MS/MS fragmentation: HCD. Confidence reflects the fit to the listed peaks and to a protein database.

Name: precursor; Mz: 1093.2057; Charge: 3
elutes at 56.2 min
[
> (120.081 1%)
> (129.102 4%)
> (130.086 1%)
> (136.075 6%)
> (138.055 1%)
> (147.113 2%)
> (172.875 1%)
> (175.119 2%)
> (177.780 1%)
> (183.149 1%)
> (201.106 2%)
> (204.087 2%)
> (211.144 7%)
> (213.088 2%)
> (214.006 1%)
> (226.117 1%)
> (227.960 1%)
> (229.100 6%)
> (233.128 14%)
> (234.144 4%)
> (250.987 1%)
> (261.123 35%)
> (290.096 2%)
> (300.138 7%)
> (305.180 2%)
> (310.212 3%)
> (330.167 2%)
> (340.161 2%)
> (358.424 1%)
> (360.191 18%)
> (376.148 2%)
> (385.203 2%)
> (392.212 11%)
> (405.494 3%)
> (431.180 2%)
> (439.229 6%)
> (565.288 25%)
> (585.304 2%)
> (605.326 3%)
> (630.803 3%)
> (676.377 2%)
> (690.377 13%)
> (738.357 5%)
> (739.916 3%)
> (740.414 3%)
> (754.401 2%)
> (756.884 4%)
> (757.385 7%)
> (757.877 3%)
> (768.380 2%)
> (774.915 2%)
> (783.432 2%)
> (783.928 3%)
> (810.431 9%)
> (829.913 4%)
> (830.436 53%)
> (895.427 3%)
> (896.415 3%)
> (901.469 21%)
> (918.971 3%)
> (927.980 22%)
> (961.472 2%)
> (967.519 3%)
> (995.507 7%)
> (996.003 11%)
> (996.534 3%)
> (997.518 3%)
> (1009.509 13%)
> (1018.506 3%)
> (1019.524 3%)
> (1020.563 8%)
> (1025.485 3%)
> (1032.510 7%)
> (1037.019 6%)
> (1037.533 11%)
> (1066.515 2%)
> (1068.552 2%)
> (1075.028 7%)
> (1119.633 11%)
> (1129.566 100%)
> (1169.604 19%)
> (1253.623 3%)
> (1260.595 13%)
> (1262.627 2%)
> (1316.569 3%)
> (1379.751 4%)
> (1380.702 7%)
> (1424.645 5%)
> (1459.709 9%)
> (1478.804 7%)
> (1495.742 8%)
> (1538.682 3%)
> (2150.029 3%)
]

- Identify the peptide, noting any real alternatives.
  PYVPMRPGVATPLVSSSDYMPMAPQNVSASK
Match confidence: high, 99%

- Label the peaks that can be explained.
  147.113 → y1
234.144 → y2
305.180 → y3
392.212 → y4
605.326 → y6
830.436 → y8
901.469 → y9
1032.510 → y10
1129.566 → y11
565.288 → y11++
1260.595 → y12
630.803 → y12++
1538.682 → y14
1459.709 → y28++
261.123 → b2
360.191 → b3
997.518 → b9
1068.552 → b10
1169.604 → b11
585.304 → b11++
1379.751 → b13
690.377 → b13++
1478.804 → b14
739.916 → b14++
783.432 → b15++
927.980 → b18++
1009.509 → b19++
1075.028 → b20++
129.102 → y1-H2O
130.086 → y1-NH3
439.229 → b4-H2O
774.915 → b15-NH3++
918.971 → b18-H2O++
1066.515 → b20-NH3++
233.128 → a2
183.149 → int. PL-CO
201.106 → int. PM-CO
211.144 → int. PL
226.117 → int. PQ
229.100 → int. PM
290.096 → int. SSD
300.138 → int. PMA
310.212 → int. PLV
340.161 → int. PQN
385.203 → int. PMR
431.180 → int. MPMA
136.075 → imm Y
740.414 → b14++ isotope
783.928 → b15++ isotope